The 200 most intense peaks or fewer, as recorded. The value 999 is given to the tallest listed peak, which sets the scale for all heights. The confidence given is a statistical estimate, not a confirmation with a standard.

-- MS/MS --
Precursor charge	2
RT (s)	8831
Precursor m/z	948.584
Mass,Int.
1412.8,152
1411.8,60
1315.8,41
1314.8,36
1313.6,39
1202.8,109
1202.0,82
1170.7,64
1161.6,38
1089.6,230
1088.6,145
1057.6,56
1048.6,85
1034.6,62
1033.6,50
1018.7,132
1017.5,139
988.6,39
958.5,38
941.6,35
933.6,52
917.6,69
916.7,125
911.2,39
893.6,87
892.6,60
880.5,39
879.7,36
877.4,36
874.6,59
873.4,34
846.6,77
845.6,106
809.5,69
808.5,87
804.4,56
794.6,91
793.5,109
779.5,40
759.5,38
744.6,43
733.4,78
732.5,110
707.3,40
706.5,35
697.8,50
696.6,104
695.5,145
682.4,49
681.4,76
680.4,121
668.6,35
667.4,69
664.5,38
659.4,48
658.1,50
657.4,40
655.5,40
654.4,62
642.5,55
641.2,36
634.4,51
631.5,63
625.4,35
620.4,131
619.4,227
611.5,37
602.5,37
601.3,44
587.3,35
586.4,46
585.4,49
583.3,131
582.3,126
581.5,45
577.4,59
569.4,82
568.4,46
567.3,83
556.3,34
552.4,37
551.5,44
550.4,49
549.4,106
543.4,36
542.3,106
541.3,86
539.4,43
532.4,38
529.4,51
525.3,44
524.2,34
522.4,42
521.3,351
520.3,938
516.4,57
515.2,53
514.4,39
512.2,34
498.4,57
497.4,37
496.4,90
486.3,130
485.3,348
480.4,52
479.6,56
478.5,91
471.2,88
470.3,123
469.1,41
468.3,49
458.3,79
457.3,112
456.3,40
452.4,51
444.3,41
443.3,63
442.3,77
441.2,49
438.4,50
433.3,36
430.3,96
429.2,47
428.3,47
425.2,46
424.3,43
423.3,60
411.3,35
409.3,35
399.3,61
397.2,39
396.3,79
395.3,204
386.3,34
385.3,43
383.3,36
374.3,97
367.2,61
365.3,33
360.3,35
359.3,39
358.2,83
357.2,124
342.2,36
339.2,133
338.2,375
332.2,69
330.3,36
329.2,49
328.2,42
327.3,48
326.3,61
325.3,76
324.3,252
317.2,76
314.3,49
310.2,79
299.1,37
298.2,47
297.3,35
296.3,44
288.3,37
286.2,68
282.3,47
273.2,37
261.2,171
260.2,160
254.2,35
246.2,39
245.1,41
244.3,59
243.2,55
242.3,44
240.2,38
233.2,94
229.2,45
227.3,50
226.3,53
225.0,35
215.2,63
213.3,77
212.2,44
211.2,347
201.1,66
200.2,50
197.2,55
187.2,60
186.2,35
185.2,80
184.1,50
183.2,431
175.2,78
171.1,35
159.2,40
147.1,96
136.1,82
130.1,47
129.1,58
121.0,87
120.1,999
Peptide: [Gln->pyro-Glu]-QLLFPLLATALIVPYLK [almost certain, 99%]
Formula: C96H154N18O21 | Monoisotopic mass: 1895.1536 Da | Share of listed intensity explained: 33%
Assignments: 147.1 y(1), 260.2 y(2), 423.3 y(3), 520.3 y(4), 619.4 y(5), 732.5 y(6), 845.6 y(7), 916.7 y(8), 1017.5 y(9), 1088.6 y(10), 338.2 b(3), 485.3 b(4), 582.3 b(5), 695.5 b(6), 808.5 b(7), 129.1 y(1)-H2O, 243.2 y(2)-NH3, 468.3 b(4)-NH3, 1034.6 b(10)-NH3, 197.2 a(2), 310.2 a(3), 457.3 a(4), 667.4 a(6), 120.1 imm. F, 136.1 imm. Y, 486.3 b(4) 13C, 521.3 y(4) 13C, 917.6 y(8) 13C

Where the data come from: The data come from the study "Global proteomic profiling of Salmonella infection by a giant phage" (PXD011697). Protease: trypsin. Instrument | Orbitrap Fusion Lumos. Expect fragment mass errors of up to 0.5 m/z.